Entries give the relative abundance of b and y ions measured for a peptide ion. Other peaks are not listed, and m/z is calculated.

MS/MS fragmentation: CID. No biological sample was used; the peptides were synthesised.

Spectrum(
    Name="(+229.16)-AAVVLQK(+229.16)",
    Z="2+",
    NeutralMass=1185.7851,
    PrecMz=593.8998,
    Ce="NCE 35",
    peak_mz=[301.207, 358.747, 372.244, 376.276, 443.800, 471.313, 504.334, 570.381, 617.418, 683.465, 716.487, 811.524, 815.555, 886.592],
    int=[33, 2, 53, 55, 4, 87, 54, 100, 83, 39, 78, 24, 36, 39],
    assignment=["b1+", "y4++", "b2+", "y1+", "y6++", "b3+", "y2+", "b4+", "y3+", "b5+", "y4+", "b6+", "y5+", "y6+"]
)

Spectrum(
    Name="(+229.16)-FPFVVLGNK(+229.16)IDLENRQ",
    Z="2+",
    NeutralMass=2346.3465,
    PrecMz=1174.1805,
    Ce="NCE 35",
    peak_mz=[377.239, 417.220, 474.291, 546.263, 621.360, 659.347, 708.394, 720.428, 730.955, 764.936, 774.374, 787.497, 814.470, 819.497, 845.011, 864.004, 887.458, 901.553, 932.581, 937.539, 966.074, 986.065, 989.602, 1023.095, 1101.146, 1103.645, 1244.716, 1358.759, 1415.780, 1460.903, 1528.865, 1573.987, 1627.933, 1689.014, 1727.001, 1802.098, 1874.070, 1931.141, 1971.122],
    int=[19, 14, 3, 4, 15, 87, 5, 31, 2, 2, 15, 5, 4, 35, 18, 2, 14, 3, 26, 1, 7, 100, 8, 3, 44, 5, 8, 8, 47, 15, 33, 9, 17, 82, 7, 5, 1, 19, 39],
    assignment=["b1+", "y3+", "b2+", "y4+", "b3+", "y5+", "y10++", "b4+", "b9++", "y11++", "y6+", "b10++", "y12++", "b5+", "b11++", "y13++", "y7+", "b12++", "b6+", "y14++", "b13++", "y15++", "b7+", "b14++", "b15++", "b8+", "y8+", "y9+", "y10+", "b9+", "y11+", "b10+", "y12+", "b11+", "y13+", "b12+", "y14+", "b13+", "y15+"]
)

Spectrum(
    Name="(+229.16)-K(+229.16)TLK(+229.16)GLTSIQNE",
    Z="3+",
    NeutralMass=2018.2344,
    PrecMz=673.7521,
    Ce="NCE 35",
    peak_mz=[262.103, 401.284, 579.913, 587.428, 608.423, 609.848, 715.489, 759.005, 801.560, 815.547, 879.576, 936.598],
    int=[4, 2, 8, 100, 6, 6, 20, 40, 20, 48, 82, 10],
    assignment=["y2+", "b3++", "b4++", "b1+", "b5++", "y9++", "b7++", "b8++", "b3+", "b9++", "b10++", "b11++"]
)

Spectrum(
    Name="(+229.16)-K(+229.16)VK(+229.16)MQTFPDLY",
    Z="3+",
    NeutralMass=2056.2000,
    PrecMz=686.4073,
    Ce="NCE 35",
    peak_mz=[295.165, 507.245, 522.381, 587.428, 651.930, 654.313, 702.454, 775.988, 882.028, 883.420, 938.570],
    int=[3, 16, 6, 3, 23, 13, 26, 100, 58, 10, 29],
    assignment=["y2+", "y4+", "b3++", "b1+", "b5++", "y5+", "b6++", "b7++", "b9++", "y7+", "b10++"]
)

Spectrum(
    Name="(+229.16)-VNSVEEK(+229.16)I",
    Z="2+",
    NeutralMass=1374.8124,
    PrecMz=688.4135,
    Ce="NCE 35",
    peak_mz=[329.239, 443.282, 489.360, 524.298, 530.314, 618.402, 622.866, 629.382, 747.445, 758.425, 846.513, 887.467, 933.545, 1047.588],
    int=[19, 15, 37, 1, 17, 26, 100, 16, 25, 31, 15, 34, 18, 46],
    assignment=["b1+", "b2+", "y2+", "y7++", "b3+", "y3+", "b7++", "b4+", "y4+", "b5+", "y5+", "b6+", "y6+", "y7+"]
)

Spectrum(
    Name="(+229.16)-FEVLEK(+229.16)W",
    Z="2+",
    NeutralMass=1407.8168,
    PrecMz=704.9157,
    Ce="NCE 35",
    peak_mz=[377.239, 402.744, 452.279, 506.281, 516.800, 562.355, 602.871, 605.350, 691.398, 718.434, 804.482, 847.476, 903.550, 1032.593, 1204.734],
    int=[23, 1, 1, 70, 4, 56, 100, 43, 33, 24, 42, 41, 37, 27, 2],
    assignment=["b1+", "y4++", "y5++", "b2+", "y6++", "y2+", "b6++", "b3+", "y3+", "b4+", "y4+", "b5+", "y5+", "y6+", "b6+"]
)

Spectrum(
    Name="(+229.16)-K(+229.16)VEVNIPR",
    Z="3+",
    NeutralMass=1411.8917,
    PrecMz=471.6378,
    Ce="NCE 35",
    peak_mz=[175.119, 272.172, 294.218, 343.752, 385.256, 408.273, 457.807, 499.299, 514.829, 571.371, 598.367, 619.897, 727.410, 826.478, 1028.651],
    int=[9, 8, 15, 8, 4, 41, 18, 6, 100, 84, 26, 19, 11, 11, 2],
    assignment=["y1+", "y2+", "b1++", "b2++", "y3+", "b3++", "b4++", "y4+", "b5++", "b6++", "y5+", "b7++", "y6+", "y7+", "b5+"]
)

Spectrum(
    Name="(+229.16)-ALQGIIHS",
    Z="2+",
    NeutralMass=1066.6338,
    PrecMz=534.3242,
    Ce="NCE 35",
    peak_mz=[243.109, 301.207, 356.193, 414.291, 469.277, 481.803, 542.350, 599.371, 712.456, 767.441, 825.540],
    int=[21, 2, 11, 2, 5, 99, 3, 6, 43, 2, 100],
    assignment=["y2+", "b1+", "y3+", "b2+", "y4+", "b7++", "b3+", "b4+", "b5+", "y7+", "b6+"]
)

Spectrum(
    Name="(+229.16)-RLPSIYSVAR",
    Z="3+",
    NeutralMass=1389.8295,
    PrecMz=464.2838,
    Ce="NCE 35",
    peak_mz=[173.116, 175.119, 193.639, 246.156, 250.181, 298.164, 298.708, 342.224, 345.224, 354.706, 386.271, 398.766, 432.257, 446.748, 480.297, 499.355, 503.290, 523.813, 573.348, 595.320, 596.408, 608.866, 683.440, 708.404, 795.436, 796.524, 892.489, 1005.573, 1046.620],
    int=[4, 28, 12, 7, 4, 5, 3, 52, 19, 3, 11, 24, 63, 33, 33, 8, 9, 75, 76, 75, 23, 100, 4, 15, 5, 7, 7, 1, 5],
    assignment=["y3++", "y1+", "b1++", "y2+", "b2++", "y5++", "b3++", "b4++", "y3+", "y6++", "b1+", "b5++", "y4+", "y8++", "b6++", "b2+", "y9++", "b7++", "b8++", "y5+", "b3+", "b9++", "b4+", "y6+", "y7+", "b5+", "y8+", "y9+", "b7+"]
)

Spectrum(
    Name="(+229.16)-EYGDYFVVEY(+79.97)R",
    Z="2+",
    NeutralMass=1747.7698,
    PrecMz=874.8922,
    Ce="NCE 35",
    peak_mz=[359.213, 373.168, 418.149, 446.702, 522.276, 547.191, 579.298, 585.747, 614.258, 646.260, 694.325, 695.789, 745.328, 857.388, 892.396, 1004.456, 1055.460, 1103.525, 1170.487, 1202.593, 1227.508, 1331.636, 1390.572, 1574.665],
    int=[28, 2, 39, 3, 15, 7, 10, 1, 4, 21, 100, 24, 16, 62, 15, 40, 91, 44, 6, 32, 17, 43, 37, 13],
    assignment=["b1+", "y5++", "y2+", "y6++", "b2+", "y3+", "b3+", "y8++", "y9++", "y4+", "b4+", "y10++", "y5+", "b5+", "y6+", "b6+", "y7+", "b7+", "y8+", "b8+", "y9+", "b9+", "y10+", "b10+"]
)

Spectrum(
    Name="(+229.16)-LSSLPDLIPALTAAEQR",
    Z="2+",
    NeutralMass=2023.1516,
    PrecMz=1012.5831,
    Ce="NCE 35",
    peak_mz=[303.178, 343.254, 430.286, 503.257, 517.318, 574.294, 630.402, 675.342, 727.455, 788.426, 841.460, 842.482, 859.463, 955.566, 956.516, 1068.650, 1069.600, 1165.703, 1182.684, 1236.740, 1297.711, 1349.824, 1394.764, 1507.848, 1521.909, 1592.946, 1594.880, 1681.912, 1721.989, 1850.047],
    int=[3, 9, 12, 1, 31, 2, 45, 5, 1, 3, 2, 54, 2, 26, 83, 46, 34, 2, 57, 2, 4, 3, 100, 7, 1, 1, 6, 12, 4, 2],
    assignment=["y2+", "b1+", "b2+", "y4+", "b3+", "y5+", "b4+", "y6+", "b5+", "y7+", "y16++", "b6+", "y8+", "b7+", "y9+", "b8+", "y10+", "b9+", "y11+", "b10+", "y12+", "b11+", "y13+", "y14+", "b13+", "b14+", "y15+", "y16+", "b15+", "b16+"]
)